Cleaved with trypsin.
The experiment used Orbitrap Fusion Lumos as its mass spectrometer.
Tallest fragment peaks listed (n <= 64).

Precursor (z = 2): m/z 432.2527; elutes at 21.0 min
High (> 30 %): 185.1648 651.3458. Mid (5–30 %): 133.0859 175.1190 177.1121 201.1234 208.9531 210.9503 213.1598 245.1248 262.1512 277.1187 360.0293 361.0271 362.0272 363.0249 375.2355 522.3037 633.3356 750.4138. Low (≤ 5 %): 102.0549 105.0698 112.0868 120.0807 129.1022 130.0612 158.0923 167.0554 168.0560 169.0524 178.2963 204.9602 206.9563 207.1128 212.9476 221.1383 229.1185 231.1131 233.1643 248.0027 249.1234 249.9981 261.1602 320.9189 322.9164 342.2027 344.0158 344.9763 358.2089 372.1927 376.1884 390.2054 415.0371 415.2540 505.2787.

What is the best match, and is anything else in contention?
- LVEFLSR - 99%

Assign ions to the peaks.
102.0549 E immonium, 112.0868 R-NH3 immonium, 120.0807 F immonium, 158.0923 y1-NH3, 175.1190 y1, 185.1648 a2, 201.1234 internal-LS, 213.1598 b2, 229.1185 internal-VE, 233.1643 internal-FL-CO, 245.1248 y2-NH3, 249.1234 internal-EF-CO, 261.1602 internal-FL, 262.1512 y2, 277.1187 internal-EF, 342.2027 b3, 358.2089 y3-NH3, 372.1927 internal-EFL-H2O, 375.2355 y3, 376.1884 internal-VEF, 390.2054 internal-EFL, 505.2787 y4-NH3, 522.3037 y4, 633.3356 y5-H2O, 651.3458 y5, 750.4138 y6

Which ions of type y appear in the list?
y1, y2, y3, y4, y5 and y6.